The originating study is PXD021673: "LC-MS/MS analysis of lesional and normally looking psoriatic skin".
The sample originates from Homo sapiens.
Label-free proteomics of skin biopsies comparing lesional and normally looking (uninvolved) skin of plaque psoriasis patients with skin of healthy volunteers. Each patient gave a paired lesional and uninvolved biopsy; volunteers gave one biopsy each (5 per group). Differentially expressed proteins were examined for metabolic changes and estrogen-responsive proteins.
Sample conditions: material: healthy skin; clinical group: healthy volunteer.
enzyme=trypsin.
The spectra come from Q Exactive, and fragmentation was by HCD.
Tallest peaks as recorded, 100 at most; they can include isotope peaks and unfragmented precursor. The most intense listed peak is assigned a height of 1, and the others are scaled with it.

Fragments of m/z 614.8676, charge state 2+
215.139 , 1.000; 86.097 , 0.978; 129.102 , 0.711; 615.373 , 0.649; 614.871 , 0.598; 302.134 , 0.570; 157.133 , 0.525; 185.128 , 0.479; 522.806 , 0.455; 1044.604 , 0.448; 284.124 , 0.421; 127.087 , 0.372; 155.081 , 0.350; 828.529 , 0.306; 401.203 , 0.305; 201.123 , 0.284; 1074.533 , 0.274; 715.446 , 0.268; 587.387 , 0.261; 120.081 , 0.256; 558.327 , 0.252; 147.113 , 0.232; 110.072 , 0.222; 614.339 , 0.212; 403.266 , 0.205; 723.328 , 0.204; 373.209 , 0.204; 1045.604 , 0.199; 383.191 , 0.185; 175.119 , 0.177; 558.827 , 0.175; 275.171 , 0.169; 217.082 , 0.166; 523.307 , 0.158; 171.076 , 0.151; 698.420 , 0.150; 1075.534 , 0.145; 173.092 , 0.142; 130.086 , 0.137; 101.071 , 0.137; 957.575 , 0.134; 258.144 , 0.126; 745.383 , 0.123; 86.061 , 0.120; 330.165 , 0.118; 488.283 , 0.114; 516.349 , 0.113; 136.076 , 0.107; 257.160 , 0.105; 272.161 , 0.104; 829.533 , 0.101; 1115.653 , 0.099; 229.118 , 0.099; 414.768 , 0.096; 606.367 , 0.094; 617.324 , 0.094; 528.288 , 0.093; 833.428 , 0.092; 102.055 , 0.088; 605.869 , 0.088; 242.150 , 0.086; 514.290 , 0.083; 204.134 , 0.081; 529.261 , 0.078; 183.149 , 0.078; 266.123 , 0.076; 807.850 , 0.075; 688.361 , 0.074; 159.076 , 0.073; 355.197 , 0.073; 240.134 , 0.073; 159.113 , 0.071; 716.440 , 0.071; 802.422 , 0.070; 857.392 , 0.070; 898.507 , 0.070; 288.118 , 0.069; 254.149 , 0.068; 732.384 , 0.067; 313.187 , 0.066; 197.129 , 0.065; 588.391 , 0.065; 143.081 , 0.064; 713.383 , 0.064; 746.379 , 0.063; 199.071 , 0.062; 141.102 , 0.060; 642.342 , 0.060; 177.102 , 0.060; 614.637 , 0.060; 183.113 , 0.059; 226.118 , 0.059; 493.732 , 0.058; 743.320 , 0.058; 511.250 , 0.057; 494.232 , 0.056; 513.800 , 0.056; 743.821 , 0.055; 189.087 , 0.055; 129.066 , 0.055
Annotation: 86.10 immonium L/I, 129.10 y1-H2O, 157.13 a2, 185.13 b2, 522.81 y9^2+, 1044.60 y9, 828.53 y7, 401.20 b4, 715.45 y6, 587.39 y5, 558.33 y10^2+, 147.11 y1, 403.27 y3, 373.21 a4, 1045.60 y9 13C, 383.19 b4-H2O, 558.83 y10^2+ 13C, 275.17 y2, 217.08 int. SE, 523.31 y9^2+ 13C, 698.42 y6-NH3, 130.09 y1-NH3, 101.07 immonium Q, 957.58 y8, 258.14 y2-NH3, 330.17 int. SEL, 516.35 y4, 257.16 y2-H2O, 272.16 b3, 829.53 y7 13C, 414.77 y7^2+, 102.06 immonium E, 242.15 int. LQ, 514.29 b5, 159.08 int. AS, 288.12 int. ASE, 254.15 b3-H2O, 313.19 int. LQA, 588.39 y5 13C, 713.38 b7, 199.07 int. SE-H2O, 642.34 b6, 513.80 y9-H2O^2+, 189.09 int. SE-CO
Candidate peptides:
  LASELQALKQK, 0.99
Mods: none
Chemical formula: C54H97N15O17
Monoisotopic mass: 1227.7187 Da
Error: +1.6 ppm
Share of listed intensity explained: 50%
Bond coverage: 10 of 10
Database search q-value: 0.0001
From protein: Envoplakin (EVPL, Q92817)
Order taken from the database: none